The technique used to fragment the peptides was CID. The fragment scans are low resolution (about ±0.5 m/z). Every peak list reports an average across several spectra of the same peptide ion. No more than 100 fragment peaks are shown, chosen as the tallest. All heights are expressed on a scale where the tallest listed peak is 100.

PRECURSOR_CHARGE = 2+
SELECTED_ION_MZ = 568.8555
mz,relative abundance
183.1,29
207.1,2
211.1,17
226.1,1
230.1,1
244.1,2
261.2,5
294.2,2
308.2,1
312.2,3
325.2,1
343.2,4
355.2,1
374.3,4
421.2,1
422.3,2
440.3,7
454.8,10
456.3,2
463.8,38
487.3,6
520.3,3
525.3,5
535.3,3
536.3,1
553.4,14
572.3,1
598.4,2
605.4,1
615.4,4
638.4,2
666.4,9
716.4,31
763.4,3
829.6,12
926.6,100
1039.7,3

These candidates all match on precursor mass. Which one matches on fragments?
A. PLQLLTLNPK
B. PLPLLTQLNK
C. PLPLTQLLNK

It's C: PLPLTQLLNK.

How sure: high, 99%
Peak labels:
a(2) 183.1
b(2) 211.1
y(2) 261.2
b(3) 308.2
y(3) 374.3
y(8)-H2O^2+ 454.8
y(8)^2+ 463.8
y(4) 487.3
y(9)^2+ 520.3
y(5)-NH3 598.4
y(5) 615.4
y(6) 716.4
b(7) 763.4
y(7) 829.6
y(8) 926.6
y(9) 1039.7